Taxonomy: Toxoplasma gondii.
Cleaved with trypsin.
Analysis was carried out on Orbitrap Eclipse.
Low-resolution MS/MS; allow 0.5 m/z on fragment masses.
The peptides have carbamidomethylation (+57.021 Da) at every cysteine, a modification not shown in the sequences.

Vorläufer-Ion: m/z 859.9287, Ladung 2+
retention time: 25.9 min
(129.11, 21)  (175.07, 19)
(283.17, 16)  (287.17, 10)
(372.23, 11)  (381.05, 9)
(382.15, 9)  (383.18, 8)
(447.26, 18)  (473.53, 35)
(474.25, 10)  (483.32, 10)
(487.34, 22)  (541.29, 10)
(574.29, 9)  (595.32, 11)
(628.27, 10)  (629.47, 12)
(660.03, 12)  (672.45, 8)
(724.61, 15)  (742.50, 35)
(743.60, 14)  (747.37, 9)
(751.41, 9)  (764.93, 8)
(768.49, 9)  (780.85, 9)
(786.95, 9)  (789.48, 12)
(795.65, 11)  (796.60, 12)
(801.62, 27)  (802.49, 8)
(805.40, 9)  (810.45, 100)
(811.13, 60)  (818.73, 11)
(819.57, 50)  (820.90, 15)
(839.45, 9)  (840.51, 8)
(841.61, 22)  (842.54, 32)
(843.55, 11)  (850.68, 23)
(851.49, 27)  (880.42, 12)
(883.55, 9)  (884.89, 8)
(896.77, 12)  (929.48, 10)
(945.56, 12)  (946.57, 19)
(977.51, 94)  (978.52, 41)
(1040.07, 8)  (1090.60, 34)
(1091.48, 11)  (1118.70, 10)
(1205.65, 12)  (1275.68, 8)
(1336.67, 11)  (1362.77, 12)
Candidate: AALTSGKLPGCTDSGAGR (fairly high)
PTMs: only the fixed ones
Elemental formula: C69H119N23O26S
Calculated monoisotopic mass: 1717.8417 Da
Precursor error: +0.6 ppm
Share of listed intensity explained: 29%
Bond coverage: 7 of 17
Protein match: Transport protein Sec24, putative (TGME49_277000, A0A125YZT1)
Residues: 333-350
Order not shown by the fragments: A1-T4, G6-K7, G10-D13, S14-G17
Annotation: [(175.07, "y1"), (447.26, "y5"), (483.32, "b6-18"), (629.47, "b7"), (742.50, "b8"), (743.60, "b8 isotope"), (805.40, "y8-18"), (839.45, "b9"), (880.42, "y9"), (977.51, "y10"), (978.52, "y10 isotope"), (1090.60, "y11"), (1091.48, "y11 isotope"), (1275.68, "y13"), (1362.77, "y14")]